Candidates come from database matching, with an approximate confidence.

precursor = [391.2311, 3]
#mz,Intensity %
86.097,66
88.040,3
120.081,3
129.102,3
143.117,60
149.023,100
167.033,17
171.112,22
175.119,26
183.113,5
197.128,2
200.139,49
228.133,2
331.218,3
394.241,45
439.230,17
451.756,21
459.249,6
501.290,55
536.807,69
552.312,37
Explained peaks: 175.119 is y1 +R, 331.218 is y2 +R, 394.241 is y6 2+, 451.756 is y7 2+ +D, 501.290 is y8 2+ +V, 536.807 is y9 2+ +A, 171.112 is b2 +VA, 143.117 is a2, 86.097 is Imm-L/I, 88.040 is Imm-D
Call: VAVDLITERR
Estimated confidence: high, 99%
Molecular formula: C50H90N16O16 | Monoisotopic mass: 1170.6721 Da | Error: -0.5 ppm | Explained intensity: 61% | Organism: Pseudomonas putida

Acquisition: The sample comes from Pseudomonas putida KT2440. Peptides were generated by digestion with trypsin. Measured on LTQ Orbitrap XL.